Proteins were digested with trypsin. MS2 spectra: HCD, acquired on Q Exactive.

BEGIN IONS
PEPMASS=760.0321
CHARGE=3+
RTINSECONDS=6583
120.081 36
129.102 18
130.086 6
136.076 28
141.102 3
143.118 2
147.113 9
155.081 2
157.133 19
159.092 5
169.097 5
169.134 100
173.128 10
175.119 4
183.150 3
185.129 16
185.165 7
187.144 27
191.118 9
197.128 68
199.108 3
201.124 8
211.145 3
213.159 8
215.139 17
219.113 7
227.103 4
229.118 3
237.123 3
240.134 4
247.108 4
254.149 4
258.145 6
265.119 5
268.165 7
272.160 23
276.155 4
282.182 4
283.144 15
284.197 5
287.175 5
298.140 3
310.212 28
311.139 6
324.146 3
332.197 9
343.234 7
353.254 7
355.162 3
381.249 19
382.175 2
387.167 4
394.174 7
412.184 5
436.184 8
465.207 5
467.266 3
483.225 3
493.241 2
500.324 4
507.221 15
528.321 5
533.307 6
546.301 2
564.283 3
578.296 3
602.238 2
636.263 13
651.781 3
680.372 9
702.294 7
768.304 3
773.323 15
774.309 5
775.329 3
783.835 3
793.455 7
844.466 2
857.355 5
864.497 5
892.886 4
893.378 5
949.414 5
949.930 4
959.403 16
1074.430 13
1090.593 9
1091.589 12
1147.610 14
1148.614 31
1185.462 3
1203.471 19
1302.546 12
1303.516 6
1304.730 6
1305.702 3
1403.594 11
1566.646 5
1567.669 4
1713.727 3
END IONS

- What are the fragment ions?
  * 120.08 = immonium F
* 129.10 = y1-H2O
* 130.09 = y1-NH3
* 136.08 = immonium Y
* 147.11 = y1
* 157.13 = a2
* 159.09 = immonium W
* 185.13 = b2
* 258.15 = y2-H2O
* 268.17 = int. APV
* 276.16 = y2
* 282.18 = b3
* 284.20 = int. VLA
* 310.21 = int. PVL
* 332.20 = int. LAF
* 353.25 = a4
* 381.25 = b4
* 382.18 = int. AFY
* 387.17 = y6++
* 394.17 = int. FYT-H2O
* 412.18 = int. FYT
* 436.18 = y3
* 483.23 = int. AFYT
* 507.22 = y4
* 528.32 = int. PVLAF
* 602.24 = y9++
* 636.26 = y5
* 651.78 = y10++
* 702.29 = y11++
* 773.32 = y6
* 775.33 = y12-NH3++
* 783.84 = y12++
* 857.36 = y13++
* 892.89 = y14++
* 949.41 = y15++
* 959.40 = y7
* 1074.43 = y8
* 1185.46 = y9-H2O
* 1203.47 = y9
* 1302.55 = y10
* 1403.59 = y11
* 1566.65 = y12
* 1713.73 = y13

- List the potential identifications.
  * LAPVLAFYTVEDWHEAC[+57.0215]EK	near certain, 99%

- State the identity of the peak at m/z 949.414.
  The m/z 949.414 peak is y15++, meaning the last 15 residues (LAFYTVEDWHEACEK), charge 2+.